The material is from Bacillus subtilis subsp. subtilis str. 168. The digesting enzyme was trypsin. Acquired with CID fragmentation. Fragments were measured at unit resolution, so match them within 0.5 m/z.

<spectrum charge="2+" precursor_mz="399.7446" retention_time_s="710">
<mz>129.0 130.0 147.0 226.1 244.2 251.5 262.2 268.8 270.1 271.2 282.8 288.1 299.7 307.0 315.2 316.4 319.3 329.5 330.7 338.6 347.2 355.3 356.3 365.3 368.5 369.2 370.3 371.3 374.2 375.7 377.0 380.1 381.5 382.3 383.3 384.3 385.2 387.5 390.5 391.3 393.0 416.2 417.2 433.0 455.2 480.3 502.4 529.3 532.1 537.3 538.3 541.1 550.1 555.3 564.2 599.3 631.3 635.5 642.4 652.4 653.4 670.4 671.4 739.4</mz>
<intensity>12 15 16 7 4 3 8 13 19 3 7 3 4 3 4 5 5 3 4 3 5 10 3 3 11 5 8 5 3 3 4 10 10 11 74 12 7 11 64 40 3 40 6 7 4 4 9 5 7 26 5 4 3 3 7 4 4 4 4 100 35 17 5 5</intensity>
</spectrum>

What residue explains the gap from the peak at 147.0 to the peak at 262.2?
Observed 115.2, residue mass 115.0, matched to aspartate (D).

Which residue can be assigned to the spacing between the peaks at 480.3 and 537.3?
The two peaks differ by 57.0; this matches glycine (G), residue mass 57.0.

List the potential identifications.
{"RILPGDK": "almost certain"}

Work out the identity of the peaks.
y1+ (147.0); y2+ (262.2); y3+ (319.3); y4+ (416.2); y5+ (529.3); y6+ (642.4); b2+ (270.1); b3+ (383.3); b4+ (480.3); b5+ (537.3); b6+ (652.4); y1-NH3+ (130.0); y2-H2O+ (244.2); b3-H2O+ (365.3); a3+ (355.3); a1+ or y1-H2O+ (129.0); precursor-H2O++ (390.5); b3+ isotope (384.3); y4+ isotope (417.2); b5+ isotope (538.3); b6+ isotope (653.4)

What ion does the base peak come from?
m/z 652.4 corresponds to b6+, i.e. the first 6 residues (RILPGD), charge 1+.